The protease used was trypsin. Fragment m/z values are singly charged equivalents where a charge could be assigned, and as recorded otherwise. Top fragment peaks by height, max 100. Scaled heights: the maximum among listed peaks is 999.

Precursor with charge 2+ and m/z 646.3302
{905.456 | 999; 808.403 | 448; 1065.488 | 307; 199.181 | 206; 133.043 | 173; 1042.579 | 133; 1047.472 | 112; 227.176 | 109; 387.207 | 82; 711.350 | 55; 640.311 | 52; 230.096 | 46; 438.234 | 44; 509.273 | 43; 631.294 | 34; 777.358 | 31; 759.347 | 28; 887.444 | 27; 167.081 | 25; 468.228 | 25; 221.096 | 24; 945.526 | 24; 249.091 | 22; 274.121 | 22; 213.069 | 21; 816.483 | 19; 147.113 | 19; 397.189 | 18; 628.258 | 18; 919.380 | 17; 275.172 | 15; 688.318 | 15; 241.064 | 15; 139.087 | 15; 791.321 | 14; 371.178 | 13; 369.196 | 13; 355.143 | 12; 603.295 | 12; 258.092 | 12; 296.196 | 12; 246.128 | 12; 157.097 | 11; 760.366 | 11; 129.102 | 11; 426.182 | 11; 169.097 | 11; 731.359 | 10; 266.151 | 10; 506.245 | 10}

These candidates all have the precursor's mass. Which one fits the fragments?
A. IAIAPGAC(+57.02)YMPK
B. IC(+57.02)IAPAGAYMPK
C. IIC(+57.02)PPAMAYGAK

Result: C, IIC(+57.02)PPAMAYGAK.

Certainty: 99%
Explained peaks: 905.456 is y9, 808.403 is y8, 1065.488 is y10, 199.181 is a2, 133.043 is Imm-C(cam), 227.176 is b2, 387.207 is b3, 711.350 is y7, 640.311 is y6, 230.096 is int. C(+57.02)P-CO, 438.234 is y4, 509.273 is y5, 631.294 is int. PPAMAY, 468.228 is int. IC(+57.02)PP, 274.121 is int. IC(+57.02), 147.113 is y1, 397.189 is int. PPAM, 275.172 is y3, 371.178 is int. IC(+57.02)P, 369.196 is b3-H2O, 355.143 is int. C(+57.02)PP, 258.092 is int. C(+57.02)P, 246.128 is int. IC(+57.02)-CO, 129.102 is y1-H2O, 426.182 is int. C(+57.02)PPA, 169.097 is int. PA, 266.151 is int. PPA